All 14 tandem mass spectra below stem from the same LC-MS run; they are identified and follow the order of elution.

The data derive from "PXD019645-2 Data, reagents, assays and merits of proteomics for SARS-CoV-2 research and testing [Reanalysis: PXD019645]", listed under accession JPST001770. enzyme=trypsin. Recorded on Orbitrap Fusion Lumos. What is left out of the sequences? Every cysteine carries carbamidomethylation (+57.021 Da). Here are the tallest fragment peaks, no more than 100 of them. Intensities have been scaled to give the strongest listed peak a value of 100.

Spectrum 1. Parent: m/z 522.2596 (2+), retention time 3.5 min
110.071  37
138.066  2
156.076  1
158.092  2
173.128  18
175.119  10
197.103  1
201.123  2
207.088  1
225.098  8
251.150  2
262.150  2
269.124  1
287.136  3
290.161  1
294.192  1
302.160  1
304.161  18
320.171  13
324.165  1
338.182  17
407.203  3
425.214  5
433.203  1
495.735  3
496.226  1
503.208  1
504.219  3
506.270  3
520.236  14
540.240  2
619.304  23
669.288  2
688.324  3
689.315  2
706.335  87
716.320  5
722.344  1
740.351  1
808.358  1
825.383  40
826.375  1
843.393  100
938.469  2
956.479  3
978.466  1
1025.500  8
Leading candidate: SLHSVSEER
Chance of being right: 99%
Annotated peaks:
mz,ion
110.071,imm H
158.092,y1-NH3
173.128,a2
175.119,y1
197.103,int HS-CO
201.123,b2
207.088,int HS-H2O
225.098,int HS
251.150,int LH
287.136,y2-NH3
304.161,y2
320.171,b3-H2O
324.165,int HSV
338.182,b3
407.203,b4-H2O
425.214,b4
433.203,y3
503.208,y4-NH3
506.270,b5-H2O
520.236,y4
619.304,y5
688.324,y6-H2O
689.315,y6-NH3
706.335,y6
722.344,b7-H2O
740.351,b7
825.383,y7-H2O
826.375,y7-NH3
843.393,y7
938.469,y8-H2O
956.479,y8

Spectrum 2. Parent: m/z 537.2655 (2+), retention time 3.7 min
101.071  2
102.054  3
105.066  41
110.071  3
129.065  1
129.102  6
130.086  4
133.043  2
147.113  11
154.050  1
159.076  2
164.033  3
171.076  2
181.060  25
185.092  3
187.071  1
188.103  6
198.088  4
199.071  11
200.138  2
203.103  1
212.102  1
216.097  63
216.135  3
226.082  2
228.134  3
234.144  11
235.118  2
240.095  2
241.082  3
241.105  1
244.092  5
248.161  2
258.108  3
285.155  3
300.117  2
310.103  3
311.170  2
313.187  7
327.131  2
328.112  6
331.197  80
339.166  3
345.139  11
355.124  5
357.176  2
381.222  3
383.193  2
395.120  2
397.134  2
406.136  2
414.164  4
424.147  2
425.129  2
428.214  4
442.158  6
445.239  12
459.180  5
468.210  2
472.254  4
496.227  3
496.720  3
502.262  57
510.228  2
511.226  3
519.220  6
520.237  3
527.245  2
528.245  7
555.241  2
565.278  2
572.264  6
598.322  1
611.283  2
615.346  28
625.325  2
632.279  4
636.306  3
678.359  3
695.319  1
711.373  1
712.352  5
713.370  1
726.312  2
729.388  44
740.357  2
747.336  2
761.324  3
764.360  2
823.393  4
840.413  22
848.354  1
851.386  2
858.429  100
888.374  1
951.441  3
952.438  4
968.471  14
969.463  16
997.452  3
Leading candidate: SQENLGNPSK
Chance of being right: 99%
Annotated peaks:
mz,ion
101.071,imm Q
102.054,imm E
129.102,y1-H2O
130.086,y1-NH3
147.113,y1
185.092,int PS
188.103,a2
198.088,b2-H2O
199.071,b2-NH3
200.138,int NL-CO
212.102,int NP
216.097,b2
216.135,y2-H2O
226.082,int EN-H2O
228.134,int NL
234.144,y2
240.095,int QE-H2O
244.092,int EN
258.108,int QE
285.155,int NLG
313.187,y3-H2O
327.131,b3-H2O
328.112,b3-NH3
331.197,y3
339.166,int ENL-H2O
345.139,b3
357.176,int ENL
428.214,y4-NH3
442.158,b4-NH3
445.239,y4
459.180,b4
502.262,y5
555.241,b5-NH3
572.264,b5
598.322,y6-NH3
615.346,y6
711.373,y7-H2O
729.388,y7
840.413,y8-H2O
858.429,y8
968.471,y9-H2O
969.463,y9-NH3

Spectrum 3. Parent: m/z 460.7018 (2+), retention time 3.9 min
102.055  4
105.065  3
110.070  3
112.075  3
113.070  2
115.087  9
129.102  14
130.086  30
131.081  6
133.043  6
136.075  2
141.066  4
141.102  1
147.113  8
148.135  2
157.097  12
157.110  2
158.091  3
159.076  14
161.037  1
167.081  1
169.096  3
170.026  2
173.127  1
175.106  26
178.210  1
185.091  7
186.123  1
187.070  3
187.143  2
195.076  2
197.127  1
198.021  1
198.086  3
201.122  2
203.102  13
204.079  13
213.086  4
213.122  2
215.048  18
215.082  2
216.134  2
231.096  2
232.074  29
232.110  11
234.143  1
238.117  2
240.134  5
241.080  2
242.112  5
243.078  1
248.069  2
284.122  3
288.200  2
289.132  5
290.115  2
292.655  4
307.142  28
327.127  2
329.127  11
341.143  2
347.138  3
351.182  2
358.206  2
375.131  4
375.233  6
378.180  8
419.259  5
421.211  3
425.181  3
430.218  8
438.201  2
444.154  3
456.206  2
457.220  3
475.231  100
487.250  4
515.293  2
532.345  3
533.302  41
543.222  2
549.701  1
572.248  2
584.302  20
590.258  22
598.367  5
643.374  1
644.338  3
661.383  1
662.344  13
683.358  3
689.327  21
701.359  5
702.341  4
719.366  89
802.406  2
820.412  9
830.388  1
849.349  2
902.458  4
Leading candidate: ACVDPACK
Chance of being right: 99%
Annotated peaks:
mz,ion
129.102,y1-H2O
130.086,y1-NH3
133.043,imm C(cam)
147.113,y1
204.079,a2
232.074,b2
238.117,y4 2+
284.122,int DPA
289.132,y2-H2O
290.115,y2-NH3
307.142,y2
329.127,int PAC
375.131,int CVD
378.180,y3
425.181,y7 2+
444.154,int DPAC
457.220,y4-H2O
475.231,y4
543.222,b5
572.248,y5-H2O
590.258,y5
689.327,y6
849.349,y7

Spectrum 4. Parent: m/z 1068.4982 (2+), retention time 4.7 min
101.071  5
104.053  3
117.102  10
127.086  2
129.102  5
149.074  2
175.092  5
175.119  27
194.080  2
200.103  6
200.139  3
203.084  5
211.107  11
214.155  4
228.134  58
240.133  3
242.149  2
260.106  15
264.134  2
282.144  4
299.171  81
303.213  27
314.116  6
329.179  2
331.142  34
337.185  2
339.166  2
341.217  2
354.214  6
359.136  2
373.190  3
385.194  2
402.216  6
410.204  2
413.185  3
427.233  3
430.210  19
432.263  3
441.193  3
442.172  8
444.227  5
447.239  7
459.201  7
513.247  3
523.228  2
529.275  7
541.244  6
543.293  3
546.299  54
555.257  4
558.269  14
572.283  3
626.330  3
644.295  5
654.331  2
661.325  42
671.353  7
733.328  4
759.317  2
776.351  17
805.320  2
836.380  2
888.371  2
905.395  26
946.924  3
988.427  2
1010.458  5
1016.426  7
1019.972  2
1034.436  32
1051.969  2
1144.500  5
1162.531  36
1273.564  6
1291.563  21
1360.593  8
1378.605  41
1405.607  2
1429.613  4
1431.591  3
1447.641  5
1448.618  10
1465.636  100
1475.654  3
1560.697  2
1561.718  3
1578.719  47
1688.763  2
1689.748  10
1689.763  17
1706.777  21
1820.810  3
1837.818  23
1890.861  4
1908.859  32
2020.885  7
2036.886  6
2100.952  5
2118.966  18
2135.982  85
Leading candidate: VQAMQISSEKEEDDNEKR
Chance of being right: 99%
Annotated peaks:
mz,ion
101.071,imm Q
104.053,imm M
175.119,y1
200.103,int QA
200.139,a2
203.084,int AM
211.107,b2-NH3
214.155,int QI-CO
228.134,b2
242.149,int QI
260.106,int MQ
282.144,b3-NH3
299.171,b3
303.213,y2
329.179,int QIS
331.142,int QAM
373.190,int MQI
402.216,a4
413.185,b4-NH3
430.210,b4
444.227,int AMQI
459.201,int QAMQ
529.275,y4-NH3
541.244,b5-NH3
546.299,y4
558.269,b5
644.295,y5-NH3
654.331,b6-NH3
661.325,y5
671.353,b6
733.328,y12 2+
776.351,y6
888.371,y7-NH3
905.395,y7
1016.426,y8-H2O
1034.436,y8
1162.531,y9
1273.564,y10-H2O
1291.563,y10
1360.593,y11-H2O
1378.605,y11
1448.618,y12-NH3
1465.636,y12
1475.654,b13
1560.697,y13-H2O
1578.719,y13
1688.763,y14-H2O
1689.763,y14-NH3
1706.777,y14
1837.818,y15
1890.861,y16-H2O
1908.859,y16
2135.982,precursor

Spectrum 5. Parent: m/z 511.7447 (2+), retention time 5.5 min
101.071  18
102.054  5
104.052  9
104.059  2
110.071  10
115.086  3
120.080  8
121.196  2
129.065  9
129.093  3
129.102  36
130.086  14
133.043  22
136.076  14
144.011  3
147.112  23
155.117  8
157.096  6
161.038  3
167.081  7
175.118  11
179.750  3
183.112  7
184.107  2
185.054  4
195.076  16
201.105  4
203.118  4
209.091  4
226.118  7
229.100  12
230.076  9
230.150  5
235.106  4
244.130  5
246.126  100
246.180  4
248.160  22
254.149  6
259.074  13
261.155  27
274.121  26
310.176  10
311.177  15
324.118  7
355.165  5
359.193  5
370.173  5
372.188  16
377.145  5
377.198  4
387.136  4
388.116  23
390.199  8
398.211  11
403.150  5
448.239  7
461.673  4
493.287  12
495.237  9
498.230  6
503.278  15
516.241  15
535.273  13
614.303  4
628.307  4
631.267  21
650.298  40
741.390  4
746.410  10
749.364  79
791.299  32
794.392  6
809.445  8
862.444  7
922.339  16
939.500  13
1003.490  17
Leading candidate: CLVDSAETK
Chance of being right: 99%
Annotated peaks:
mz,ion
102.054,imm E
129.102,y1-H2O
130.086,y1-NH3
133.043,a1
147.112,y1
230.150,y2-H2O
246.126,a2
248.160,y2
274.121,b2
359.193,y3-H2O
377.198,y3
448.239,y4
535.273,y5
650.298,y6
749.364,y7
862.444,y8

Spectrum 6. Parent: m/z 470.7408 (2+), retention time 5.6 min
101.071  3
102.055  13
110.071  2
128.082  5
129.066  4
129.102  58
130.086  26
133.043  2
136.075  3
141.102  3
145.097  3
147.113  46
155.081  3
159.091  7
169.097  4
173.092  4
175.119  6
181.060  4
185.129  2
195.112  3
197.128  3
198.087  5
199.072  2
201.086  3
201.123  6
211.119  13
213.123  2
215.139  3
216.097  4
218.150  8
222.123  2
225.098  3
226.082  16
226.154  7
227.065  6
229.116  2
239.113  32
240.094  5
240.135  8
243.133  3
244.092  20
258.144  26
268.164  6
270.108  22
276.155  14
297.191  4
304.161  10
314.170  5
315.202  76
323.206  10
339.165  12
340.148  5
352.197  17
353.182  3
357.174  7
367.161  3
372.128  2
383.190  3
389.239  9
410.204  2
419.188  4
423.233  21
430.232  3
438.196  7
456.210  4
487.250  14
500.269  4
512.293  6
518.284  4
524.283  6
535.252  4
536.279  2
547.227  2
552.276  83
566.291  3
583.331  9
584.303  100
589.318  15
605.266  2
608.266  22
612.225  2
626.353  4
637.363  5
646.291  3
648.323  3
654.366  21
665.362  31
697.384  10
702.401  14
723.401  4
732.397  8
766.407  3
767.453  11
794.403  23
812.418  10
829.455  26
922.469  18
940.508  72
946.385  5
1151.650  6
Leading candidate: QDLPGDPAK
Chance of being right: 99%
Annotated peaks:
mz,ion
101.071,a1
129.102,y1-H2O
130.086,y1-NH3
147.113,y1
201.123,y2-NH3
216.097,a2
218.150,y2
226.082,b2-H2O
227.065,b2-NH3
244.092,b2
268.164,int LPG
270.108,int PGD
297.191,y3-H2O
315.202,y3
339.165,b3-H2O
340.148,b3-NH3
357.174,b3
367.161,int PGDP
383.190,int DLPG
430.232,y4
438.196,int PGDPA
487.250,y5
566.291,y6-H2O
584.303,y6
608.266,b6-H2O
697.384,y7
794.403,y8-H2O
812.418,y8

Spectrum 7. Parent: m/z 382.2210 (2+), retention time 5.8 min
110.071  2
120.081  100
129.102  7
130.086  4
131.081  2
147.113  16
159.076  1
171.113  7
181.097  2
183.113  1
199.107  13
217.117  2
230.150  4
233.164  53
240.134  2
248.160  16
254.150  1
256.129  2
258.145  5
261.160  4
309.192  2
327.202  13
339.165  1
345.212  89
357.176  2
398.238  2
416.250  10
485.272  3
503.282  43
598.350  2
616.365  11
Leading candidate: FISAPTK
Chance of being right: 99%
Annotated peaks:
mz,ion
120.081,imm F
129.102,y1-H2O
130.086,y1-NH3
131.081,int SA-CO
147.113,y1
159.076,int SA
171.113,int PT-CO
181.097,int PT-H2O
199.107,int PT
230.150,y2-H2O
233.164,a2
248.160,y2
256.129,int SAP
261.160,b2
327.202,y3-H2O
345.212,y3
357.176,int SAPT
398.238,y4-H2O
416.250,y4
485.272,y5-H2O
503.282,y5
598.350,y6-H2O
616.365,y6

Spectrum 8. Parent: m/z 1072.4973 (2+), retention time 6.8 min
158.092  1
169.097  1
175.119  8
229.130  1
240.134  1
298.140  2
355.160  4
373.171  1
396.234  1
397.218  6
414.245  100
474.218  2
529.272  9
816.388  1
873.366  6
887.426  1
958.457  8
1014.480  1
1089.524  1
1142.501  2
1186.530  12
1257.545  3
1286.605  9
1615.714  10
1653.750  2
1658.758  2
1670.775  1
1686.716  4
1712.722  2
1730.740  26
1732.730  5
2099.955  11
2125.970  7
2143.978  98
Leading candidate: (+42.01)-ATTGTPTADRGDAAATDDPAAR
Chance of being right: 90%
Annotated peaks:
mz,ion
158.092,y1-NH3
169.097,int PA
175.119,y1
229.130,y2-NH3
240.134,int PAA
298.140,b3-H2O
355.160,b4-H2O
373.171,b4
396.234,y4-H2O
397.218,y4-NH3
414.245,y4
474.218,b5
529.272,y5
816.388,y8
887.426,y9
958.457,y10
1014.480,b10
1186.530,b12
1286.605,y13
1615.714,b17
1653.750,y17-NH3
1670.775,y17
1712.722,b18-H2O
1730.740,b18
2143.978,precursor

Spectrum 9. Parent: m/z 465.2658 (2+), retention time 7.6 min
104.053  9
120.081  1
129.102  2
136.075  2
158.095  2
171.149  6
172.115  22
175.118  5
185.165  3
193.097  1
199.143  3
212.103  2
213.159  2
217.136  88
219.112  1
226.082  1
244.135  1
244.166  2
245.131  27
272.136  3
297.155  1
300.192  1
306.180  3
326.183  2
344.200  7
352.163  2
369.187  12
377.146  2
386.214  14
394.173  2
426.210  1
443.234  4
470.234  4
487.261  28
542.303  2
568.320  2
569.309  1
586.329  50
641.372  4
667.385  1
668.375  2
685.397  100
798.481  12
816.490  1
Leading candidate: MIVVTPNR
Chance of being right: 99%
Annotated peaks:
mz,ion
104.053,imm M
158.095,y1-NH3
171.149,int VV-CO
175.118,y1
185.165,int IV-CO
199.143,int VV
212.103,int PN
213.159,int IV
217.136,a2
244.135,y4 2+
245.131,b2
272.136,y2-NH3
300.192,int VVT
344.200,b3
369.187,y3-NH3
386.214,y3
470.234,y4-NH3
487.261,y4
568.320,y5-H2O
569.309,y5-NH3
586.329,y5
641.372,b6
667.385,y6-H2O
668.375,y6-NH3
685.397,y6
798.481,y7

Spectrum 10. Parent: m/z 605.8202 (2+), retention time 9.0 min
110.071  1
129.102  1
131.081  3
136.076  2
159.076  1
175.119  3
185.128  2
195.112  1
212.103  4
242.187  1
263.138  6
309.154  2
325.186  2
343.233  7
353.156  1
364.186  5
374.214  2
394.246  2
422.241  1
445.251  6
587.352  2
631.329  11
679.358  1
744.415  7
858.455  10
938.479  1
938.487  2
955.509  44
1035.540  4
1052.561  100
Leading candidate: SAPPNLWAAQR
Chance of being right: 99%
Annotated peaks:
mz,ion
131.081,a2
159.076,b2
175.119,y1
195.112,int PP
212.103,int PN
309.154,int PPN
325.186,int PNL
374.214,y3
422.241,int PPNL
445.251,y4
631.329,y5
679.358,int PPNLWA
744.415,y6
858.455,y7
938.487,y8-NH3
955.509,y8
1035.540,y9-NH3
1052.561,y9

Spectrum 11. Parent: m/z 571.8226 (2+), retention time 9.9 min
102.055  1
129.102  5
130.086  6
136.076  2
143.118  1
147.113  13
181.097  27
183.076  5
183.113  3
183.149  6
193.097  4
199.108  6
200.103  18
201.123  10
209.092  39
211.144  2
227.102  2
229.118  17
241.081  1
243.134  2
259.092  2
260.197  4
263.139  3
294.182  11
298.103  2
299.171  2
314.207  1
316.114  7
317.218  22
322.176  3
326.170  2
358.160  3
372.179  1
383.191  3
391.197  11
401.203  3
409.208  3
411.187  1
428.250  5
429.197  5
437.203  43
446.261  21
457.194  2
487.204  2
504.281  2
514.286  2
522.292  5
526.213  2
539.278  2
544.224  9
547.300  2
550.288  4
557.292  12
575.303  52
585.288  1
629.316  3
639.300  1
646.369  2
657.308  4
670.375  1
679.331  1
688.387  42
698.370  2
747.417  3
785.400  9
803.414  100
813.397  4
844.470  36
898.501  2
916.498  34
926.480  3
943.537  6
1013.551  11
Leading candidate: AQVPTVCVLR
Chance of being right: 90%
Annotated peaks:
mz,ion
183.076,b2-NH3
200.103,b2
299.171,b3
547.300,y4
646.369,y5
747.417,y6
844.470,y7
943.537,y8

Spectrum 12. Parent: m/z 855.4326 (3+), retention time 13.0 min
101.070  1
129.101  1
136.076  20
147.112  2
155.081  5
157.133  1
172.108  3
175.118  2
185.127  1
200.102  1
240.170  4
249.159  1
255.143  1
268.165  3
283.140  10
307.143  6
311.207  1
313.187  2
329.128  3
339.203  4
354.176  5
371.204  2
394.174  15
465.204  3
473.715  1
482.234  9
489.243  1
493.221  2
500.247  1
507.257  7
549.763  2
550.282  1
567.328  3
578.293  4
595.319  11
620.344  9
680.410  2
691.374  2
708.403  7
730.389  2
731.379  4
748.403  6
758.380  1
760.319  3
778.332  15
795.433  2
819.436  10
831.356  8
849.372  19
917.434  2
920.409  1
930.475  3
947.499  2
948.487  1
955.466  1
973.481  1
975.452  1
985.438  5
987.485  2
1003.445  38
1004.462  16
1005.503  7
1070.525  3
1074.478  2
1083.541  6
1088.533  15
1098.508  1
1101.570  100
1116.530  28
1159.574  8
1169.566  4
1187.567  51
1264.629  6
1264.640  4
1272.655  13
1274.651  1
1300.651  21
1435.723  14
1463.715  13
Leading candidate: EVDRYDAPGIALYPGQAQLLSCK
Chance of being right: 99%
Annotated peaks:
mz,ion
101.070,imm Q
129.101,y1-H2O
136.076,imm Y
147.112,y1
155.081,int PG
157.133,int IA-CO
172.108,int QA-CO
185.127,int IA
200.102,int QA
268.165,int PGI
283.140,int PGQ
307.143,y2
313.187,int AQL
339.203,int APGI
354.176,int PGQA
371.204,int VDR
394.174,y3
465.204,b8-NH3 2+
473.715,b8 2+
482.234,b4-H2O
489.243,y4-H2O
493.221,b9-H2O 2+
500.247,b4
507.257,y4
549.763,b10-H2O 2+
595.319,int PGQAQL
620.344,y5
730.389,y6-H2O
731.379,y6-NH3
748.403,y6
760.319,b6-H2O
778.332,b6
819.436,y7
831.356,b7-H2O
849.372,b7
930.475,y8-NH3
947.499,y8
975.452,a9
985.438,b9-H2O
987.485,y9-NH3
1003.445,b9
1088.533,a10
1098.508,b10-H2O
1101.570,y10
1116.530,b10
1159.574,y21-H2O 2+
1169.566,b11-H2O
1187.567,b11
1264.640,y11
1272.655,a12
1300.651,b12
1435.723,a13
1463.715,b13

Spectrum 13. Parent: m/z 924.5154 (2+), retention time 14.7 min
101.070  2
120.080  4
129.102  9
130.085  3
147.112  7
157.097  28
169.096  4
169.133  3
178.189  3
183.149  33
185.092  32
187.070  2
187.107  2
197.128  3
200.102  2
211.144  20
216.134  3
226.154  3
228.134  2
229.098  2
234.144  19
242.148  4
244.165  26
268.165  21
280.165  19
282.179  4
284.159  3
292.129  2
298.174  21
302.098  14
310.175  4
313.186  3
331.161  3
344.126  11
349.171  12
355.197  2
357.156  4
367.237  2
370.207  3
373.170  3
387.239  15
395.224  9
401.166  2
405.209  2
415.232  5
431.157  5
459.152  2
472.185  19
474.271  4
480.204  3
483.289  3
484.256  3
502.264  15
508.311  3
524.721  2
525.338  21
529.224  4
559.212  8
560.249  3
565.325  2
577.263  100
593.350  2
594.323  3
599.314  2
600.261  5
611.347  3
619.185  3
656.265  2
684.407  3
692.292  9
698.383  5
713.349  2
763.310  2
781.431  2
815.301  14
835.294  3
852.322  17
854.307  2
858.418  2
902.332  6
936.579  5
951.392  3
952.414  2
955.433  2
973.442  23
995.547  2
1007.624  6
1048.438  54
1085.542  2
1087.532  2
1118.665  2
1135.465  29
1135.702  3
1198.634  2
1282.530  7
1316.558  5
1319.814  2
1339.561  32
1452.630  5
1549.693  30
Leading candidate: ADDVQALQAGLQIPAIPK
Chance of being right: 90%
Annotated peaks:
mz,ion
101.070,imm Q
129.102,y1-H2O
130.085,y1-NH3
147.112,y1
187.070,b2
226.154,y2-H2O
244.165,y2
302.098,b3
373.170,a4
401.166,b4
508.311,y5-NH3
525.338,y5
529.224,b5
600.261,b6
713.349,b7
936.579,y9
1007.624,y10

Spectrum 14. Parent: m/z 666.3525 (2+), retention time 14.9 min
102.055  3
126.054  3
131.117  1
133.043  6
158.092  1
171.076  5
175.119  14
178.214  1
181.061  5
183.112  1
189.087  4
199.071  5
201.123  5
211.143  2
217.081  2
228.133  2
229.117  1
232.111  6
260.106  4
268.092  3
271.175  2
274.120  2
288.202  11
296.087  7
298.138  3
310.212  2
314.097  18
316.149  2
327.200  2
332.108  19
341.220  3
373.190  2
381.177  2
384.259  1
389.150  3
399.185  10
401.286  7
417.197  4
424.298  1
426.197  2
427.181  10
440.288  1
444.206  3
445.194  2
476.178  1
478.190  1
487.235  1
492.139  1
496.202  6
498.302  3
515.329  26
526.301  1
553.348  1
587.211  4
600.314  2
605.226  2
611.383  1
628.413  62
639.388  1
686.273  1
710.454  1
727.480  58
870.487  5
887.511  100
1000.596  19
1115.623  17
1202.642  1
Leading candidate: ESDLCVLNLIR
Chance of being right: 99%
Annotated peaks:
mz,ion
102.055,a1
133.043,imm C(cam)
158.092,y1-NH3
175.119,y1
189.087,a2
199.071,b2-H2O
201.123,int DL-CO
217.081,b2
228.133,int LN
229.117,int DL
232.111,int CV-CO
260.106,int CV
271.175,y2-NH3
274.120,int LC
288.202,y2
298.138,int SDL-H2O
314.097,b3-H2O
316.149,int SDL
327.200,int VLN
332.108,b3
341.220,int LNL
373.190,int LCV
384.259,y3-NH3
389.150,int DLC
401.286,y3
417.197,a4
427.181,b4-H2O
440.288,int VLNL
445.194,b4
476.178,int SDLC
487.235,int CVLN
498.302,y4-NH3
515.329,y4
587.211,b5-H2O
605.226,b5
611.383,y5-NH3
628.413,y5
686.273,b6-H2O
710.454,y6-NH3
727.480,y6
870.487,y7-NH3
887.511,y7
1000.596,y8
1115.623,y9
1202.642,y10